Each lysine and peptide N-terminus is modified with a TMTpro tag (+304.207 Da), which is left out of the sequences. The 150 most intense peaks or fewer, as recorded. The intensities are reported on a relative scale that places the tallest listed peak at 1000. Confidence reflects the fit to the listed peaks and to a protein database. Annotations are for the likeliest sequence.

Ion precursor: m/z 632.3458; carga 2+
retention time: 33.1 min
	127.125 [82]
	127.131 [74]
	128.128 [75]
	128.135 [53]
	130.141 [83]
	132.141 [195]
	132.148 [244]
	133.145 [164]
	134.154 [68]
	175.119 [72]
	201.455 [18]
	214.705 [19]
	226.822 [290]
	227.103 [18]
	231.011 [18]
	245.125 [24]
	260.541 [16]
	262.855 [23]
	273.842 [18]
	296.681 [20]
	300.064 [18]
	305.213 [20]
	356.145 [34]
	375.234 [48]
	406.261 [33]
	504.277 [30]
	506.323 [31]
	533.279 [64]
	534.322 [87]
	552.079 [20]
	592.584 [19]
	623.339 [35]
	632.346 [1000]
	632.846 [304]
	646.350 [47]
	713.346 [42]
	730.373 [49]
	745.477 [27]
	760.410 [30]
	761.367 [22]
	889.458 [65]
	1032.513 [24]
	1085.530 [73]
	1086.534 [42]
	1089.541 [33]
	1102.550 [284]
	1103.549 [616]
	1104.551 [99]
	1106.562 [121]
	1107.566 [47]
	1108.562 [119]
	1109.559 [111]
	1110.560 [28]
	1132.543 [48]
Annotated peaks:
- 175.119: y1 +R
- 375.234: y3 +IS
- 504.277: y4 +E
- 730.373: y6 +PE
- 406.261: b1 +T
- 534.322: b2 +Q
- 760.410: b4 +PE
- 889.458: b5 +E
- 245.125: y2-NH3
- 713.346: y6-NH3
- 506.323: a2
- 623.339: prec-H2O(2+)
- 632.346: prec(2+)
- 356.145: int. PEE
- 305.213: tag ion
- 127.125: tag reporter
- 127.131: tag reporter
- 128.128: tag reporter
- 128.135: tag reporter
- 130.141: tag reporter
- 132.141: tag reporter
- 132.148: tag reporter
- 133.145: tag reporter
- 134.154: tag reporter
- 632.846: prec(2+)+i
Top hit: TQPEEISR (99%)
PTMs: only the fixed ones | Theoretical neutral mass: 1262.6791 Da | Precursor error: -1.6 ppm | Matched intensity: 56% | Cleavages seen: 5 of 7 | Protein match: Putative hydrolase (Bd1192, Q6MNQ0) | Measured neutral mass: 1262.677 Da | Residues the ladder does not order: P3-E4, I6-S7

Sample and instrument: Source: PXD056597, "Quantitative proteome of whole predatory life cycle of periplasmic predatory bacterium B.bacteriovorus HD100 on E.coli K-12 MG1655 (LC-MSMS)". organism=Bdellovibrio bacteriovorus HD100. Experimental condition: strain: HD100 and K-12 MG1655; material: cell pellet; genotype: wild type; medium: Ca/HEPES buffer. Cleavage enzyme: trypsin. Tandem mass spectra were obtained on Orbitrap Fusion Lumos.